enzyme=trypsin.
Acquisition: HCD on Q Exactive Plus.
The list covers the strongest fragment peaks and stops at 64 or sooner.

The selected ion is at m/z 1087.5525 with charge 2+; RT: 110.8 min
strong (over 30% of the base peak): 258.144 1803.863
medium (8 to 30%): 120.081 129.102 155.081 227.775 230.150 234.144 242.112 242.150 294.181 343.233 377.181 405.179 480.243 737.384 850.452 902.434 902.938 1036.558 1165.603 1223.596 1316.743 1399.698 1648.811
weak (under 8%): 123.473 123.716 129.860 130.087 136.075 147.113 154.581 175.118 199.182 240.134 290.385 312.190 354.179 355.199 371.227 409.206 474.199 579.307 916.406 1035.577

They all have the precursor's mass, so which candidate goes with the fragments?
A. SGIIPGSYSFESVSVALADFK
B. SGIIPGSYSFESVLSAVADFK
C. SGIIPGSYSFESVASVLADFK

Option B: SGIIPGSYSFESVLSAVADFK. The b and y ion matches total 12 for A, 14 for B and 12 for C.

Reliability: secure
Ion assignments:
120.081 → immonium F
129.102 → y1-18
130.087 → y1-17
136.075 → immonium Y
147.113 → y1
155.081 → PG internal
230.150 → a3
240.134 → b3-18
242.112 → PGS internal
242.150 → AVA internal
258.144 → b3
294.181 → y2
343.233 → a4
371.227 → b4
409.206 → y3
480.243 → y4
579.307 → y5
737.384 → y7
850.452 → y8
902.434 → y17(2+)
902.938 → y17(2+) M+1
1036.558 → y10
1165.603 → y11
1399.698 → y13
1803.863 → y17